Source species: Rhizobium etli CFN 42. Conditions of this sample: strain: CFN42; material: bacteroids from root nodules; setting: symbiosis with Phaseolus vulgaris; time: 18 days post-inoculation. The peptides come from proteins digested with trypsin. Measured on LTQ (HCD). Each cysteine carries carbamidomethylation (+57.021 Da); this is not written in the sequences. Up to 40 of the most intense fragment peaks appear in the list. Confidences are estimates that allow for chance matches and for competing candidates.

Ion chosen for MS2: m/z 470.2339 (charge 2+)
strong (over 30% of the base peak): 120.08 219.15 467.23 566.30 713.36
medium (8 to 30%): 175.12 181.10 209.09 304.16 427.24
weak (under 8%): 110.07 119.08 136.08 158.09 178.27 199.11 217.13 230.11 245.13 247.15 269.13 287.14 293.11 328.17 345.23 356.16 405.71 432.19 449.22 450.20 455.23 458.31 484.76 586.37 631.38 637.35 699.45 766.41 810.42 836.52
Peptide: EPFVYER
Estimated confidence: near certain, 99%
Elemental formula: C44H62N10O13; Calculated mass: 938.4498 Da; Precursor error: +3.7 ppm; Share of listed intensity explained: 85%; From protein: Universal stress UspA protein (RHE_PD00016, Q8KKU4); Protein positions: 99-105; Protein's organism: Rhizobium etli
Fragment ions: y3 (467.23), Imm-F (120.08), y5 (713.36), y4 (566.30), internal-FV-CO (219.15), b2-H2O (209.09), y1 (175.12), y2 (304.16), y3-NH3 (450.20), Imm-Y (136.08), y6^2+ (405.71), internal-FV (247.15), a2 (199.11), b3-H2O (356.16), internal-PF-CO (217.13), b4-H2O (455.23), internal-YE (293.11), y2-NH3 (287.14), internal-PF (245.13), y3-H2O (449.22), y6 (810.42), y1-NH3 (158.09)